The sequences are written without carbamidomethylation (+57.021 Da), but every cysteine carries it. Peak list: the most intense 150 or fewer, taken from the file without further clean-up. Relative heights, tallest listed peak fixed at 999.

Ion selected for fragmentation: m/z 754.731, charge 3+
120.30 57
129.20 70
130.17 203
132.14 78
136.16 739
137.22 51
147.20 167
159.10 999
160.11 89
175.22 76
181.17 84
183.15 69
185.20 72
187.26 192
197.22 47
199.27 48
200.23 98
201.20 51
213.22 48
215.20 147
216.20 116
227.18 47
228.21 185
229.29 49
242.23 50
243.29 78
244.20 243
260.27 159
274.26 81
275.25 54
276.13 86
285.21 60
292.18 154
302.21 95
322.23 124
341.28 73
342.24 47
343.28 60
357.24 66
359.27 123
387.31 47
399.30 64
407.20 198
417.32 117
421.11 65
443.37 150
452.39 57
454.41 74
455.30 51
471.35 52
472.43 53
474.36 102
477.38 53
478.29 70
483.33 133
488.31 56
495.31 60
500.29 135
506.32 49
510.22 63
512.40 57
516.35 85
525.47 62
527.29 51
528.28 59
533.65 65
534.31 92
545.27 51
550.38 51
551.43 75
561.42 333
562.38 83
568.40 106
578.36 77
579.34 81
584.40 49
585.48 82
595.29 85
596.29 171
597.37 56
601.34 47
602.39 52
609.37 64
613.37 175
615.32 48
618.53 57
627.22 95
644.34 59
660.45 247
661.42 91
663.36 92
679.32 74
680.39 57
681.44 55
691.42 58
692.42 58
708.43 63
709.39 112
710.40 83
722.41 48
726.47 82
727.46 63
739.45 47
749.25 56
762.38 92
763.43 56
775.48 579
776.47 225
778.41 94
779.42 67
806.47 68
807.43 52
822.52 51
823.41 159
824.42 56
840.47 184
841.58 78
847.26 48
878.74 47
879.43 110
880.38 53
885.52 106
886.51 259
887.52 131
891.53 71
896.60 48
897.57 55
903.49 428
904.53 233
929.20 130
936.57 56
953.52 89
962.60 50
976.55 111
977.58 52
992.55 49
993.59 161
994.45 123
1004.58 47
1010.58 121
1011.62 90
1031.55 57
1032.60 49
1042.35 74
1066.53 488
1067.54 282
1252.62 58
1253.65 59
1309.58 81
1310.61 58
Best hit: LTGNNLLNLGWYQDVSDVLK
Confidence: very strong, 99%
Close rivals: none in contention
Backbone bonds with an ion: 16 of 19; Measured neutral mass: 2261.171 Da; Stretches of unproven order: L1-T2, G3-N5
Fragment ions: y1-H2O (129.20), y1-NH3 (130.17), imm Y (136.16), y1 (147.20), imm W (159.10), a2 (187.26), b2-H2O (197.22), b2 (215.20), y2-H2O (242.23), a3 (244.20), y2 (260.27), y3-H2O (341.28), y3 (359.27), y4 (474.36), b5 (500.29), y5 (561.42), y5 13C (562.38), b6-H2O (595.29), b6 (613.37), y6 (660.45), y6 13C (661.42), b7-H2O (708.43), b7 (726.47), y7 (775.48), y7 13C (776.47), b8-H2O (822.52), b8 (840.47), b8 13C (841.58), y8-H2O (885.52), y8 (903.49), y8 13C (904.53), b9-NH3 (936.57), b9 (953.52), b10 (1010.58), b10 13C (1011.62), y9 (1066.53), y9 13C (1067.54), y10 (1252.62), y11 (1309.58), y11 13C (1310.61)

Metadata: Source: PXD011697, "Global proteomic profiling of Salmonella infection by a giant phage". Sample: Salmonella phage SPN3US. Recorded for this sample: material: cells; medium: M9CA medium with glucose. Enzyme: trypsin. Mass spectrometer: Orbitrap Fusion Lumos. Expect fragment mass errors of up to 0.5 m/z.